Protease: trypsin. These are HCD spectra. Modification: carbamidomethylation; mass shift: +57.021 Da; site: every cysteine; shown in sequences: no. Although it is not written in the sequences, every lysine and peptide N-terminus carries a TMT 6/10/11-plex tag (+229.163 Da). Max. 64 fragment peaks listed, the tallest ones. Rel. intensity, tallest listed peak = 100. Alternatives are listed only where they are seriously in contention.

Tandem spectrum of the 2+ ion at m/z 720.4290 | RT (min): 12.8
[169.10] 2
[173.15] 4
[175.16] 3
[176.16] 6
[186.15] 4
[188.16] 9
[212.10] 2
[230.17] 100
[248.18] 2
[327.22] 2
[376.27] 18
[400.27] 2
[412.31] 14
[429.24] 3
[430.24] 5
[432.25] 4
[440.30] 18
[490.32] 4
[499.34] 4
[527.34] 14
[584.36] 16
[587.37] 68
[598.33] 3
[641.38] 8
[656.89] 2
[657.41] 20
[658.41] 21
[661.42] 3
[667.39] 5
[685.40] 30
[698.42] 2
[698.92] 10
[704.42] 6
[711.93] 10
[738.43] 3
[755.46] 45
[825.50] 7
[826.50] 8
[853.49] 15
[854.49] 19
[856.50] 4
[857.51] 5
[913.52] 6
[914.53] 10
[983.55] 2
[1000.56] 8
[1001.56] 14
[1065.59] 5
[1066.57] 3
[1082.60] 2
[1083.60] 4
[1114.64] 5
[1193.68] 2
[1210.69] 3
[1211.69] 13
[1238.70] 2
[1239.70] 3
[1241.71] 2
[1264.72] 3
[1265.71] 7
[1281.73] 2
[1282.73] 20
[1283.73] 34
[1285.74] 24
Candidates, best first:
1. PLSGTPAPNK - 0.99
Error: -8.0 ppm; Explained intensity: 61%; Observed mass: 1438.843 Da; Residues whose order the peaks leave open: none
Marked peaks: 169.10 int. PA; 212.10 int. PN; 230.17 cleaved tag; 327.22 b_1; 376.27 y_1; 412.31 a_2; 440.30 b_2; 490.32 y_2; 499.34 a_3; 527.34 b_3; 584.36 b_4; 587.37 y_3; 641.38 y_4-NH3; 657.41 a_5; 658.41 y_4; 667.39 b_5-H2O; 685.40 b_5; 738.43 y_5-NH3; 755.46 y_5; 825.50 a_7; 853.49 b_7; 856.50 y_6; 913.52 y_7; 1000.56 y_8